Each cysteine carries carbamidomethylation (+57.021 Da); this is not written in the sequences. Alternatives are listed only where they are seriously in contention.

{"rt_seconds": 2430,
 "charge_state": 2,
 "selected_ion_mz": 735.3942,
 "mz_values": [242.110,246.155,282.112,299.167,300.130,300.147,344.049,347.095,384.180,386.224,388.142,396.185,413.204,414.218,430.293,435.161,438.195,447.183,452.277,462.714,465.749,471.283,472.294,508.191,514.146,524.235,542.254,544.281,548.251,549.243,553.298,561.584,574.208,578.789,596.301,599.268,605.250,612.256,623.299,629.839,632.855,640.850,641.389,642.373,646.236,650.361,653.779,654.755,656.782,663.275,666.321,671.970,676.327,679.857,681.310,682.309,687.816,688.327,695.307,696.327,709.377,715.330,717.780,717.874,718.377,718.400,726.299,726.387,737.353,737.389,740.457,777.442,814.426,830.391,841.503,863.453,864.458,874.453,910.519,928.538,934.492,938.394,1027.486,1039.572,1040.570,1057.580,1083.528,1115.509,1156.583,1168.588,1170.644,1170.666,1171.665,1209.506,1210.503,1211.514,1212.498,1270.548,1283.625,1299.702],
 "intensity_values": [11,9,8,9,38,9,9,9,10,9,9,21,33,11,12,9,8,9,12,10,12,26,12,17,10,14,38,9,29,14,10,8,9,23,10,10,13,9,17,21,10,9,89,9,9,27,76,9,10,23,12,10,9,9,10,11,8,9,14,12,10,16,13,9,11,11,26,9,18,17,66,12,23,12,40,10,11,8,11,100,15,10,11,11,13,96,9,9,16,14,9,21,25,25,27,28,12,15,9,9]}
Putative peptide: GNQLESTVGINLPK
Match probability: 99%
PTMs: none
Elemental formula: C63H108N18O22
Monoisotopic mass: 1468.7886 Da
Share of listed intensity explained: 39%
Bond coverage: 7 of 13
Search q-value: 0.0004
Residues whose order the peaks leave open: G1-Q3, G9-I10, N11-K14
Interpreted peaks: 471.283: y4 | 641.389: y6 | 740.457: y7 | 841.503: y8 | 928.538: y9 | 1057.580: y10 | 1170.666: y11 | 300.130: b3 | 413.204: b4 | 542.254: b5 | 910.519: y9-H2O | 1039.572: y10-H2O | 1040.570: y10-NH3 | 640.850: y12-H2O^2 | 282.112: b3-H2O | 396.185: b4-NH3 | 524.235: b5-H2O | 612.256: b6-NH3 | 726.387: p-H2O^2 | 1171.665: y11 13C

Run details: Recorded for this sample: organism: Macaca fascicularis; material: sperm. Digestion was done with trypsin. Instrument: timsTOF Pro.